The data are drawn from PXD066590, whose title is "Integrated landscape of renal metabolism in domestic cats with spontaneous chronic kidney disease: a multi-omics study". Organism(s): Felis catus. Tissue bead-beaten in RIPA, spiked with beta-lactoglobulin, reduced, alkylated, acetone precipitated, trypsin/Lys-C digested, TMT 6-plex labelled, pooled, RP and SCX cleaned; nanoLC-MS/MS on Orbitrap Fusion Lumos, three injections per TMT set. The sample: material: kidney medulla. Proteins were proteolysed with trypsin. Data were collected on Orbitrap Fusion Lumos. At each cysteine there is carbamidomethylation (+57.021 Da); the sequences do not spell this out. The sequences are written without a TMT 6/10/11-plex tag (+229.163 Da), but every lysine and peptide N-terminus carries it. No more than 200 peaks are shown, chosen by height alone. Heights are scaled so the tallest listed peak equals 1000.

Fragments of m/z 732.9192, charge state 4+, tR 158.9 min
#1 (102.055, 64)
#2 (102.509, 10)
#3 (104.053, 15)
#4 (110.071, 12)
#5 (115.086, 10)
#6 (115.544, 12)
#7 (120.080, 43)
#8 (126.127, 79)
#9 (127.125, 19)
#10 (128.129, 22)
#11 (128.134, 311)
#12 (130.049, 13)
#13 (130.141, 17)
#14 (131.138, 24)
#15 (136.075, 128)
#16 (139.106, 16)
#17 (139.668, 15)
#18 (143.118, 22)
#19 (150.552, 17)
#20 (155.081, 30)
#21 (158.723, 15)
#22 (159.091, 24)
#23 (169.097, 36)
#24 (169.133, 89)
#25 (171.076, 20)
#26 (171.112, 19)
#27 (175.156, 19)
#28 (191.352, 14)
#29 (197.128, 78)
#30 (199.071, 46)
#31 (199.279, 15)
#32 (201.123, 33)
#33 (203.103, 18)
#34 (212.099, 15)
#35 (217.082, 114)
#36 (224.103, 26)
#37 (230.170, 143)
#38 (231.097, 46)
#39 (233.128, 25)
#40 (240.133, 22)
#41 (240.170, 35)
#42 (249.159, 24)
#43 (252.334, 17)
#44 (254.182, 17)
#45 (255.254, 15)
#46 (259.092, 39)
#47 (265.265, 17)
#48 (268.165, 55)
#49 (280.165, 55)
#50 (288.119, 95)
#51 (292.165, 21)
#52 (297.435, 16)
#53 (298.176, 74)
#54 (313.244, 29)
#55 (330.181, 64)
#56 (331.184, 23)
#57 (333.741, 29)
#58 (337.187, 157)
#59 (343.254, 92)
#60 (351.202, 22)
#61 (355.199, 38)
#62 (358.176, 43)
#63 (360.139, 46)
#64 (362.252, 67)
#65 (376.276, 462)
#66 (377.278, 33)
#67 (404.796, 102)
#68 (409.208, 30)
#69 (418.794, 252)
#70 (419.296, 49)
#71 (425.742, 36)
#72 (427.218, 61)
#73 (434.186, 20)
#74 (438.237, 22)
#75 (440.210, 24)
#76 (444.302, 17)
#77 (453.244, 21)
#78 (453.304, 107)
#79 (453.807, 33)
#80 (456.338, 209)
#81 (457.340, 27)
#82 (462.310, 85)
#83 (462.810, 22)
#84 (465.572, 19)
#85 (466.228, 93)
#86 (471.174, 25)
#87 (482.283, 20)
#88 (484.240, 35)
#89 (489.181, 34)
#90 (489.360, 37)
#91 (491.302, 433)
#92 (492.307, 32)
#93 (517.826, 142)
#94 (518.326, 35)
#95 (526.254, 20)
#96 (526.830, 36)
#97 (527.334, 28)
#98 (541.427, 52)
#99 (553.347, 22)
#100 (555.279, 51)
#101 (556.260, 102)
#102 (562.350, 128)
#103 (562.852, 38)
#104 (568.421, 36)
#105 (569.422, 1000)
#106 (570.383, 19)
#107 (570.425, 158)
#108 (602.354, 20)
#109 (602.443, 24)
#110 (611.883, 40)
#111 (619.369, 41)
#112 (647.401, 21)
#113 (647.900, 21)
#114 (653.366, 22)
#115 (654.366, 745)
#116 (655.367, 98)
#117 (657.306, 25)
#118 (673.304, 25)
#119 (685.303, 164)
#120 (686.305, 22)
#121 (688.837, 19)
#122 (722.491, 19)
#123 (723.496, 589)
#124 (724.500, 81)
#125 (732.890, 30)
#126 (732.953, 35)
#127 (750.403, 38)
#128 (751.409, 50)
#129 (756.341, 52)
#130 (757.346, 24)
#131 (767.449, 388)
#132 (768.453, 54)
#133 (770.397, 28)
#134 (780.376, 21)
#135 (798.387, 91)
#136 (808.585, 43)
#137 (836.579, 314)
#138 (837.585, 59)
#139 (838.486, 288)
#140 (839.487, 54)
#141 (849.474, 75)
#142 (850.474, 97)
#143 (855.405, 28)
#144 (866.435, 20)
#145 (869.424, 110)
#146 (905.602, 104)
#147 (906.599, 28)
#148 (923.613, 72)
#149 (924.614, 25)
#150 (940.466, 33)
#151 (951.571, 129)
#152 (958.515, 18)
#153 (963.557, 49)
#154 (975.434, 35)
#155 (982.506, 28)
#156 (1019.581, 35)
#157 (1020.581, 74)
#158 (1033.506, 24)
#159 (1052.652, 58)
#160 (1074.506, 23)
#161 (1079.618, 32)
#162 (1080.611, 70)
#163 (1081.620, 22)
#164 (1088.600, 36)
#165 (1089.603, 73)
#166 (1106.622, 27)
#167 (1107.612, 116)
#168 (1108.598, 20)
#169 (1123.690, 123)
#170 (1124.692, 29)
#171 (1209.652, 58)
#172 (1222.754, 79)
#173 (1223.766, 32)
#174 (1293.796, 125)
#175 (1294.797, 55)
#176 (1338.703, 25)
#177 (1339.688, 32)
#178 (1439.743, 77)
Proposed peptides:
1. ILIPGISEAVAPVTEEELALYDK, high, 99%
Formula: C129[13C]8H224N26[15N]2O41
Mass error: -1.2 ppm
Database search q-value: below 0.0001
Protein's organism: Felis catus
Peak identities:
ion	m/z
b3	569.422
y3	654.366
b5	723.496
y1	376.276
y2	491.302
y4	767.449
b6	836.579
tag reporter	128.134
y5	838.486
b2	456.338
int PVTEEE	685.303
b3 13C	570.425
whole tag	230.170
y6	951.571
imm(Y)	136.075
b11	1293.796
b9	1123.690
int SE	217.082
b7-H2O	905.602
int PVTEE	556.260
y3 13C	655.367
int SEA	288.119
b1	343.254
int PV-CO	169.133
b5 13C	724.500
b10	1222.754
tag reporter	126.127
int PV	197.128
y10	1439.743
int PVT	298.176
b7	923.613
y7	1080.611
imm(E)	102.055
int PVTE	427.218
b6 13C	837.585
y8	1209.652
b8	1052.652
int IPG	268.165
int PVT-H2O	280.165
b11 13C	1294.797
y4 13C	768.453
y5 13C	839.487
a3	541.427
int PGISEA	555.279
int TE	231.097
int SE-H2O	199.071
int TEE	360.139
a6	808.585
int EE	259.092
int PGIS	355.199
int AP	169.097
int PGISE	484.240
int TEEE	489.181
int IS	201.123
y1 13C	377.278
y2 13C	492.307
b10 13C	1223.766
int PG	155.081
b9 13C	1124.692
b7-H2O 13C	906.599
b2 13C	457.340
y9	1338.703
b7 13C	924.614
tag reporter	131.138
tag reporter	128.129
int PVTEEE 13C	686.305
int GI-CO	143.118
y7 13C	1081.620
int GI	171.112
tag reporter	127.125
int TE-CO	203.103
tag reporter	130.141